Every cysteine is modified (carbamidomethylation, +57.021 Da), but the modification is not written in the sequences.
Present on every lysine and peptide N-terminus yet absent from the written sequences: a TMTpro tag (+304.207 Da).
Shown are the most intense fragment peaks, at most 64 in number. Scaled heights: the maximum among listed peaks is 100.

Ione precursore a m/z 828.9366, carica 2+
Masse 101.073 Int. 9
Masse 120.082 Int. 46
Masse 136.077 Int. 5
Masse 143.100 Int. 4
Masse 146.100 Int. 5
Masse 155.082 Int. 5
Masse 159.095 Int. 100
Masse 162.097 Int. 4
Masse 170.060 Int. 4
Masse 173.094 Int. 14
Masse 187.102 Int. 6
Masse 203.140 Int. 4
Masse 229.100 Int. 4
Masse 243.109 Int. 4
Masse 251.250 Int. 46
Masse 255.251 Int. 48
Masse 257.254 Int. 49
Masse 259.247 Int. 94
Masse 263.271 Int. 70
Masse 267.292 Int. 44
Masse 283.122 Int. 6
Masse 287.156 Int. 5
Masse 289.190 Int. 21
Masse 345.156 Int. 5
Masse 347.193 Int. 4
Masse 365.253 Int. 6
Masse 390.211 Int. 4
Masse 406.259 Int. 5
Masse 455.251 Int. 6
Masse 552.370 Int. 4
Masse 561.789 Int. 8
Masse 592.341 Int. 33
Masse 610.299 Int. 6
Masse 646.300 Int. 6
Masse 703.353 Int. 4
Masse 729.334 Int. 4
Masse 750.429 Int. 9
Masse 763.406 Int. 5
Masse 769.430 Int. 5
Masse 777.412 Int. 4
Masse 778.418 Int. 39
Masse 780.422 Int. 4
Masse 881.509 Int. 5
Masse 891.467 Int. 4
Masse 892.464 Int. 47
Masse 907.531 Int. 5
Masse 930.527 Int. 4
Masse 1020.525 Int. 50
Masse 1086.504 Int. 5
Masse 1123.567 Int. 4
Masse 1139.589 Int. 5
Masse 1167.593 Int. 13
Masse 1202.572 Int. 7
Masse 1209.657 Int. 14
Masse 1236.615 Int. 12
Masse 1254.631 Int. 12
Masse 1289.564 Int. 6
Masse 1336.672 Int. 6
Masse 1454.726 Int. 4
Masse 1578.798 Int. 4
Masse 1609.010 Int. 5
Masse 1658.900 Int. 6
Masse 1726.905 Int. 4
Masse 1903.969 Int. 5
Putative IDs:
1. TWWNQFSVTAL | firm
Chemical formula: C73[13C]7H114N16[15N]2O20; Calculated monoisotopic mass: 1655.8632 Da; Bonds covered: 8 of 10; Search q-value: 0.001; Measured neutral mass: 1655.859 Da; Specificity: one end was not made by the enzyme
Annotated peaks: 203.140 -> y2; 406.259 -> b1; 592.341 -> b2; 778.418 -> b3; 892.464 -> b4; 1020.525 -> b5; 1167.593 -> b6; 1254.631 -> b7; 1454.726 -> b9; 1236.615 -> b7-H2O; 1336.672 -> b8-NH3; 750.429 -> a3; 1139.589 -> a6; 120.082 -> Imm-F

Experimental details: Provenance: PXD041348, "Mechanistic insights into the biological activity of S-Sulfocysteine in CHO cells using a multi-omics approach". Biological source: Cricetulus griseus. Sample conditions: run type: fraction series; strain: CHO-K1 GS; material: cells; extract: tryptic peptides, high pH reversed-phase fraction; fraction: fraction 1. Cleavage enzyme: trypsin. The mass spectrometer was timsTOF Pro.